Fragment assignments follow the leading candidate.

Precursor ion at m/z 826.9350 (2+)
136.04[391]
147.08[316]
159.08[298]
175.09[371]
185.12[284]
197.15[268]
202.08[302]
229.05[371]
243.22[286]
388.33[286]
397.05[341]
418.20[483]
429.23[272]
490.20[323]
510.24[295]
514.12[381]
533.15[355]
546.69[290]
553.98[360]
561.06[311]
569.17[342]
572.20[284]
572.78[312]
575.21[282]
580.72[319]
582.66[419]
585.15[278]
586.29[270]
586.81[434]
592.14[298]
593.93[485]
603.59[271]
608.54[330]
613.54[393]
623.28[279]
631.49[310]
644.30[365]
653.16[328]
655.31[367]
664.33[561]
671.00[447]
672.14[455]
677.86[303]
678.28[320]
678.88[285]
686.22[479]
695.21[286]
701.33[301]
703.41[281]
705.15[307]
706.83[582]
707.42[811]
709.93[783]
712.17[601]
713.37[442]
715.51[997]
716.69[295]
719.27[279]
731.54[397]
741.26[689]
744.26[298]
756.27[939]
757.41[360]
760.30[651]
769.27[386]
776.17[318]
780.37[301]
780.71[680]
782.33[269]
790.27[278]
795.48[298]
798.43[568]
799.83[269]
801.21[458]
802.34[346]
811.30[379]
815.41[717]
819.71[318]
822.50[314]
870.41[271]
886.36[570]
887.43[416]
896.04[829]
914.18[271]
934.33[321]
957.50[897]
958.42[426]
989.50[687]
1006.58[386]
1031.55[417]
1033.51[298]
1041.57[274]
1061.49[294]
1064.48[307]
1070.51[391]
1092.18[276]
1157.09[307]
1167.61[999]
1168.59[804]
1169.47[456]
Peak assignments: 175.09: y1+ | 418.20: y3+ | 644.30: y5+ | 886.36: y7+ | 957.50: y8+ | 1070.51: y9+ | 1167.61: y10+ | 243.22: b2+ | 678.28: b6-H2O+ | 887.43: y7+ isotope | 958.42: y8+ isotope | 1168.59: y10+ isotope
Proposed sequence: ELENPLANQILENR (prob. 0.90)
Elemental formula: C70H117N21O25
Theoretical neutral mass: 1651.8529 Da
Error: +1.5 ppm
Share of listed intensity explained: 15%
Order taken from the database: E1-L2, E3-N4, N8-Q9, E12-N13

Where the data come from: This one is from Trichodesmium erythraeum IMS101. The sample: strain: IMS101. Protease for the digest: trypsin. Recorded on Orbitrap Fusion. The fragment scans are low resolution (about ±0.5 m/z).